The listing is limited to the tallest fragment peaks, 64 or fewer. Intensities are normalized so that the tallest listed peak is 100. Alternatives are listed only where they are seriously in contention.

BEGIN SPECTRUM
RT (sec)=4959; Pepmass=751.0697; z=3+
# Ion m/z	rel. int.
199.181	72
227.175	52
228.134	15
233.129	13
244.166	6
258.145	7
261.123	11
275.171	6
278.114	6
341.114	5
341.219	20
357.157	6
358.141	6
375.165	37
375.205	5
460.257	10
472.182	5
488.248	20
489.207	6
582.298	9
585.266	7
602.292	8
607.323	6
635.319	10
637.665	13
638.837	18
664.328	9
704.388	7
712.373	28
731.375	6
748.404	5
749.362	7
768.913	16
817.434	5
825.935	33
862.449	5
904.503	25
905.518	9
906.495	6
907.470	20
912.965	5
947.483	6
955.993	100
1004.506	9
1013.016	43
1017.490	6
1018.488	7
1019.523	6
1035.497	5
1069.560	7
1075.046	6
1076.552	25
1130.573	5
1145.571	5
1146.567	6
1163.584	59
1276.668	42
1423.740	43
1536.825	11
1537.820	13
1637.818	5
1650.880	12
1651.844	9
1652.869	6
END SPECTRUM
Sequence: ILNPYNLFLSGDSLRC(+57.02)LQK (99%)
Source protein: Lysine-specific demethylase 5B (KDM5B, Q9UGL1); Residues: 178-196; Taxon: Homo sapiens
Peak labels:
275.171,y2
704.388,y5
904.503,y7
1019.523,y8
1076.552,y9
1163.584,y10
582.298,y10++
1276.668,y11
638.837,y11++
1423.740,y12
712.373,y12++
1536.825,y13
768.913,y13++
825.935,y14++
907.470,y15++
955.993,y16++
637.665,y16+++
1013.016,y17++
1069.560,y18++
227.175,b2
341.219,b3
258.145,y2-NH3
1145.571,y10-H2O
1146.567,y10-NH3
947.483,y16-NH3++
1004.506,y17-NH3++
199.181,a2
228.134,LN internal
233.129,PY-CO internal
261.123,PY internal
278.114,YN internal
375.165,NPY internal
375.205,NLF internal
488.248,LNPY internal
489.207,NPYN internal
635.319,PYNLF internal
748.404,PYNLFL internal
1537.820,y13 13C

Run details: Sample origin: Homo sapiens. Recorded for this sample: strain: U2OS; treatment: hydroxyurea; time: 24 h; extract: His10-SUMO-2 conjugate purification (denaturing). Cleavage enzyme: trypsin. Fragmentation | HCD.